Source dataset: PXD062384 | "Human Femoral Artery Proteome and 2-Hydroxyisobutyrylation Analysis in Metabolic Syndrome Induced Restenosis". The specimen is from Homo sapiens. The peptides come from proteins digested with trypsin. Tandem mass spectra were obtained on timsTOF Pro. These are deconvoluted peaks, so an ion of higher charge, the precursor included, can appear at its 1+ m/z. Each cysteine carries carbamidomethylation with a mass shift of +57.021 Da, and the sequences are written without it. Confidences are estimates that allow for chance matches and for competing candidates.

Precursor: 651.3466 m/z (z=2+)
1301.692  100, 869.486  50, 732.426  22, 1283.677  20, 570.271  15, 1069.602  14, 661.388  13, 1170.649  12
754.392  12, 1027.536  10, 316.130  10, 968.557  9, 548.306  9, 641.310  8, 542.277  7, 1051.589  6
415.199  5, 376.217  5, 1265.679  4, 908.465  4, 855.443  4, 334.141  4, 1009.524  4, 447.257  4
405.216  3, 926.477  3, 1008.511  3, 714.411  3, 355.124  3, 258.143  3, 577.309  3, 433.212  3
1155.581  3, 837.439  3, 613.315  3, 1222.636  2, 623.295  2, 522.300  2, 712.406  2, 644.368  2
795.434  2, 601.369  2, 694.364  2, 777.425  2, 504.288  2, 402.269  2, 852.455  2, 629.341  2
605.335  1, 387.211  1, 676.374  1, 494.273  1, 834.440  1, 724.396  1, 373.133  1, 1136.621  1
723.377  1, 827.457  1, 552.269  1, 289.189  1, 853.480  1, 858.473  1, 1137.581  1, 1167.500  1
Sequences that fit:
1. MTTVHAITATQK [firm]
PTMs: none
Mass error: -1.7 ppm
Matched intensity: 81%
Backbone bonds with an ion: 10 of 11
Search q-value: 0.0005
Protein match: Glyceraldehyde-3-phosphate dehydrogenase (GAPDH, P04406)
Location: 175-186
Organism: Homo sapiens
Peptide ends: one end was not made by the enzyme
Stretches of unproven order: T10-Q11
Labelled peaks: 376.22: y3, 447.26: y4, 548.31: y5, 661.39: y6, 732.43: y7, 869.49: y8, 968.56: y9, 1069.60: y10, 1170.65: y11, 334.14: b3, 433.21: b4, 570.27: b5, 641.31: b6, 754.39: b7, 855.44: b8, 926.48: b9, 1155.58: b11, 258.14: y2-NH3, 644.37: y6-NH3, 714.41: y7-H2O, 852.46: y8-NH3, 1051.59: y10-H2O, 577.31: y11-NH3²⁺, 316.13: b3-H2O, 415.20: b4-H2O, 623.30: b6-H2O, 908.47: b9-H2O, 1009.52: b10-H2O, 1137.58: b11-H2O, 405.22: a4, 542.28: a5, 613.32: a6, 1301.69: parent